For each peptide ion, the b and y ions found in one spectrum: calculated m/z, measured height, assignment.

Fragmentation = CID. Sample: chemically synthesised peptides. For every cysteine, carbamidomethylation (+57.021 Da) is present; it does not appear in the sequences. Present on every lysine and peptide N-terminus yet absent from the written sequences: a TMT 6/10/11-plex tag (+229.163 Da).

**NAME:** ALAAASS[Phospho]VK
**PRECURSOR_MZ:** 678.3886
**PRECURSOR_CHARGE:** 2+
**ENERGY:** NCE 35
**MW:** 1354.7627
[301.2073,24] "b1+"
[365.1909,2] "y4++"
[376.2757,82] "y1+"
[400.7095,3] "y5++"
[414.2914,33] "b2+"
[471.7466,3] "y7++"
[475.3441,100] "y2+"
[485.3285,39] "b3+"
[528.2886,6] "y8++"
[556.3656,39] "b4+"
[627.4027,50] "b5+"
[642.3425,22] "y3+"
[714.4348,19] "b6+"
[729.3745,12] "y4+"
[800.4117,16] "y5+"
[871.4488,13] "y6+"
[881.4331,8] "b7+"
[942.4859,12] "y7+"
[980.5015,7] "b8+"
[1055.5699,9] "y8+"
//

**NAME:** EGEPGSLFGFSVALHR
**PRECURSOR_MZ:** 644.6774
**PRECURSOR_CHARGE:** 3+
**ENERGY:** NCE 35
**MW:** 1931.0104
[248.6532,2] "y4++"
[298.1874,4] "y5++"
[312.1779,17] "y2+"
[341.7034,5] "y6++"
[359.2128,3] "b1+"
[415.2376,13] "y7++"
[416.2343,10] "b2+"
[425.2619,28] "y3+"
[443.7483,22] "y8++"
[496.2990,62] "y4+"
[517.2825,30] "y9++"
[545.2769,64] "b3+"
[573.8246,12] "y10++"
[595.3674,37] "y5+"
[617.3406,28] "y11++"
[682.3995,69] "y6+"
[694.3777,21] "y13++"
[699.3511,19] "b5+"
[758.8990,12] "y14++"
[786.3831,47] "b6+"
[787.4097,19] "y15++"
[829.4679,39] "y7+"
[879.4567,15] "b15++"
[886.4894,100] "y8+"
[899.4672,92] "b7+"
[1033.5577,32] "y9+"
[1046.5356,16] "b8+"
[1103.5570,19] "b9+"
[1146.6418,2] "y10+"
[1233.6738,1] "y11+"
[1250.6255,5] "b10+"
[1337.6575,1] "b11+"
//

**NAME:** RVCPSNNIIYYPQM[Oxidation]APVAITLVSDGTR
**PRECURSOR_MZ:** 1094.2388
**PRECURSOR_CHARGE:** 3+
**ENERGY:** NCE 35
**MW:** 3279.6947
[516.7878,3] "y10++"
[529.2742,5] "b7++"
[535.2471,3] "y5+"
[585.8162,7] "b8++"
[634.3155,3] "y6+"
[642.3582,14] "b9++"
[645.3704,3] "b3+"
[723.8847,24] "y14++"
[747.3995,3] "y7+"
[805.4216,20] "b11++"
[829.4552,3] "b5+"
[836.4404,15] "y16++"
[848.4472,8] "y8+"
[853.9479,3] "b12++"
[917.9720,10] "y17++"
[943.4981,2] "b6+"
[961.5313,8] "y9+"
[991.4949,14] "b14++"
[999.5037,8] "y18++"
[1027.0134,25] "b15++"
[1032.5684,12] "y10+"
[1056.0457,10] "y19++"
[1057.5410,100] "b7+"
[1075.5398,24] "b16++"
[1112.5878,3] "y20++"
[1125.0741,3] "b17++"
[1131.6368,5] "y11+"
[1160.5927,7] "b18++"
[1169.6093,3] "y21++"
[1170.6251,7] "b8+"
[1217.1346,5] "b19++"
[1226.6306,2] "y22++"
[1228.6896,20] "y12+"
[1267.6584,3] "b20++"
[1270.1467,2] "y23++"
[1283.7091,8] "b9+"
[1299.7267,10] "y13+"
[1318.6731,3] "y24++"
[1324.2006,3] "b21++"
[1373.7347,12] "b22++"
[1398.6884,2] "y25++"
[1417.2507,2] "b23++"
[1446.7725,17] "b10+"
[1448.2227,12] "y26++"
[1474.7642,8] "b24++"
[1553.7988,5] "b26++"
[1574.8207,3] "y15+"
[1609.8358,25] "b11+"
[1671.8734,19] "y16+"
[1834.9471,5] "b13+"
[1998.0001,3] "y18+"
//

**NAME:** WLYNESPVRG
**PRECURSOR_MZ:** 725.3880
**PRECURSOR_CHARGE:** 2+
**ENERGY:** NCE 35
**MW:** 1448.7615
[232.1404,1] "y2+"
[416.2495,33] "b1+"
[428.2616,10] "y4+"
[515.2936,100] "y5+"
[529.3336,32] "b2+"
[644.3362,13] "y6+"
[687.8720,53] "b9++"
[692.3969,69] "b3+"
[758.3792,16] "y7+"
[806.4398,19] "b4+"
[921.4424,44] "y8+"
[935.4824,83] "b5+"
[1022.5145,44] "b6+"
[1034.5265,56] "y9+"
[1218.6356,8] "b8+"
//

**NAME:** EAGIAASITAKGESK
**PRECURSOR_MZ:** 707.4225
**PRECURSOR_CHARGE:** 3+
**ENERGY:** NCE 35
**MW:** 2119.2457
[359.2128,33] "b1+"
[376.2757,42] "y1+"
[430.2499,19] "b2+"
[463.3078,42] "y2+"
[487.2714,26] "b3+"
[503.8185,23] "y5++"
[539.3370,40] "y6++"
[589.8609,63] "y7++"
[592.3503,16] "y3+"
[600.3555,49] "b4+"
[646.4030,21] "y8++"
[649.3718,74] "y4+"
[671.3926,60] "b5+"
[689.9189,56] "y9++"
[725.4375,37] "y10++"
[736.4479,70] "b11++"
[742.4297,33] "b6+"
[760.9561,58] "y11++"
[764.9586,21] "b12++"
[817.4981,12] "y12++"
[829.4617,86] "b7+"
[846.0088,79] "y13++"
[872.9959,26] "b14++"
[881.5273,100] "y14++"
[942.5458,14] "b8+"
[1006.6297,19] "y5+"
[1043.5934,12] "b9+"
[1077.6669,9] "y6+"
[1114.6306,5] "b10+"
[1178.7145,16] "y7+"
[1291.7986,7] "y8+"
[1378.8306,5] "y9+"
[1520.9048,2] "y11+"
//

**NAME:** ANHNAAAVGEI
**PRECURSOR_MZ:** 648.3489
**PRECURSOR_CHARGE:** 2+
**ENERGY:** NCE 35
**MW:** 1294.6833
[301.2073,2] "b1+"
[318.1660,2] "y3+"
[369.1982,10] "b5++"
[404.7168,22] "b6++"
[415.2502,2] "b2+"
[417.2344,5] "y4+"
[440.2354,78] "b7++"
[441.2274,5] "y9++"
[488.2715,3] "y5+"
[489.7696,43] "b8++"
[518.2803,26] "b9++"
[552.3091,13] "b3+"
[559.3086,6] "y6+"
[582.8016,100] "b10++"
[630.3457,23] "y7+"
[666.3521,3] "b4+"
[737.3892,6] "b5+"
[808.4263,11] "b6+"
[879.4634,15] "b7+"
[881.4476,3] "y9+"
[978.5319,4] "b8+"
[995.4905,1] "y10+"
[1035.5533,1] "b9+"
//

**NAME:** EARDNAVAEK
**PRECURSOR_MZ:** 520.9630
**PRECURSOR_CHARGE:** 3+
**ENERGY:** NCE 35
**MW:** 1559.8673
[293.6791,14] "b3++"
[351.1926,55] "b4++"
[359.2128,24] "b1+"
[376.2757,55] "y1+"
[408.2141,24] "b5++"
[430.2499,41] "b2+"
[430.7556,10] "y6++"
[443.7326,31] "b6++"
[488.2691,34] "y7++"
[493.2668,76] "b7++"
[505.3183,76] "y2+"
[528.7854,10] "b8++"
[566.3196,7] "y8++"
[576.3555,100] "y3+"
[586.3510,7] "b3+"
[593.3067,38] "b9++"
[601.8382,45] "y9++"
[675.4238,28] "y4+"
[746.4610,10] "y5+"
[815.4209,3] "b5+"
[860.5039,21] "y6+"
[886.4580,14] "b6+"
[985.5264,3] "b7+"
//

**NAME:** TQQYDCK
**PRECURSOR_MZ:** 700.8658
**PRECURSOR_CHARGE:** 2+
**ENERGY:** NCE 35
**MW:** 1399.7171
[331.2179,5] "b1+"
[376.2757,5] "y1+"
[459.2765,8] "b2+"
[471.7313,1] "y5++"
[536.3064,100] "y2+"
[587.3350,13] "b3+"
[651.3333,11] "y3+"
[750.3984,6] "b4+"
[814.3967,14] "y4+"
[865.4253,82] "b5+"
[942.4553,11] "y5+"
[1025.4559,5] "b6+"
[1070.5138,8] "y6+"
//

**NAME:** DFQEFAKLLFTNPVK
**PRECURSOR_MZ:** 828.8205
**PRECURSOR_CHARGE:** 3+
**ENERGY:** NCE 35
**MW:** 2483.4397
[343.7236,1] "y4++"
[345.1971,6] "b1+"
[376.2757,19] "y1+"
[475.3441,4] "y2+"
[492.2656,3] "b2+"
[572.3969,46] "y3+"
[620.3242,6] "b3+"
[662.8687,50] "b7++"
[686.4398,20] "y4+"
[719.4108,66] "b8++"
[749.3668,10] "b4+"
[759.4946,9] "y9++"
[775.9528,100] "b9++"
[787.4875,28] "y5+"
[795.0132,8] "y10++"
[849.4870,41] "b10++"
[868.5474,17] "y11++"
[896.4351,6] "b5+"
[900.0108,29] "b11++"
[933.0687,3] "y12++"
[934.5559,33] "y6+"
[957.0323,83] "b12++"
[967.4723,5] "b6+"
[997.0980,4] "y13++"
[1005.5587,3] "b13++"
[1047.6400,16] "y7+"
[1055.0929,9] "b14++"
[1070.6322,13] "y14++"
[1160.7241,7] "y8+"
[1324.7301,2] "b7+"
[1437.8142,1] "b8+"
[1550.8983,1] "b9+"
//

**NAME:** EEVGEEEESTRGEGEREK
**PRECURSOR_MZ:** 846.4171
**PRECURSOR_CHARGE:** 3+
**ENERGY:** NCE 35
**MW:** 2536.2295
[331.2133,10] "y3++"
[359.2128,23] "b1+"
[376.2757,27] "y1+"
[395.7346,1] "y4++"
[424.2454,12] "y5++"
[488.2554,52] "b2+"
[505.3183,14] "y2+"
[517.2774,17] "y7++"
[587.3238,25] "b3+"
[595.3279,7] "y8++"
[644.3453,16] "b4+"
[645.8518,10] "y9++"
[661.4194,46] "y3+"
[689.3678,100] "y10++"
[752.8519,60] "b11++"
[753.8891,42] "y11++"
[773.3879,52] "b5+"
[781.3626,20] "b12++"
[790.4620,11] "y4+"
[818.4104,80] "y12++"
[874.3947,27] "b14++"
[882.9317,56] "y13++"
[902.4305,50] "b6+"
[938.9160,53] "b15++"
[947.4530,4] "y14++"
[975.9637,21] "y15++"
[976.5261,29] "y6+"
[1016.9665,40] "b16++"
[1025.4979,53] "y16++"
[1031.4730,50] "b7+"
[1033.5476,35] "y7+"
[1081.4878,66] "b17++"
[1090.0193,9] "y17++"
[1160.5156,60] "b8+"
[1247.5477,5] "b9+"
[1290.6963,1] "y9+"
[1348.5953,1] "b10+"
[1504.6964,1] "b11+"
[1690.7605,5] "b13+"
[1876.8246,3] "b15+"
//

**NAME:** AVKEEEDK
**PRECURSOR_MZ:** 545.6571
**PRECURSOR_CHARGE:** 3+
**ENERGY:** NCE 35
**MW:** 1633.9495
[188.6415,2] "y1++"
[246.1550,2] "y2++"
[301.2073,11] "b1+"
[375.1976,3] "y4++"
[376.2757,54] "y1+"
[379.2704,7] "b3++"
[400.2757,10] "b2+"
[443.7917,30] "b4++"
[491.3027,14] "y2+"
[508.3130,33] "b5++"
[572.8344,13] "b6++"
[618.3478,16] "y6++"
[620.3453,16] "y3+"
[630.3478,100] "b7++"
[667.8820,27] "y7++"
[749.3879,12] "y4+"
[757.5336,2] "b3+"
[878.4305,6] "y5+"
[886.5762,1] "b4+"
[1015.6188,1] "b5+"
[1259.6884,1] "b7+"
//

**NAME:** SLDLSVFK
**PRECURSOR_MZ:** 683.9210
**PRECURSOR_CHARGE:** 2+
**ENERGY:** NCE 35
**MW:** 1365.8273
[317.2022,8] "b1+"
[376.2757,17] "y1+"
[411.7680,1] "y5++"
[430.2863,8] "b2+"
[523.3442,32] "y2+"
[525.8235,1] "y7++"
[545.3132,100] "b3+"
[622.4125,14] "y3+"
[658.3973,17] "b4+"
[709.4446,26] "y4+"
[745.4293,16] "b5+"
[822.5287,82] "y5+"
[844.4977,12] "b6+"
[937.5556,16] "y6+"
[991.5662,10] "b7+"
[1050.6396,9] "y7+"
//

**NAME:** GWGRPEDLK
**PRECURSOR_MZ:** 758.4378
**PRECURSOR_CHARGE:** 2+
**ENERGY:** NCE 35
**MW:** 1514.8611
[287.1917,2] "b1+"
[376.2757,13] "y1+"
[456.7481,1] "b6++"
[473.2710,3] "b2+"
[489.3598,100] "y2+"
[514.2616,16] "b7++"
[530.2924,3] "b3+"
[570.8036,3] "b8++"
[604.3867,15] "y3+"
[615.3456,1] "y8++"
[686.3936,13] "b4+"
[733.4293,1] "y4+"
[783.4464,1] "b5+"
[830.4821,23] "y5+"
[912.4889,13] "b6+"
[986.5832,1] "y6+"
[1027.5159,91] "b7+"
[1043.6046,2] "y7+"
[1140.6000,5] "b8+"
[1229.6840,1] "y8+"
//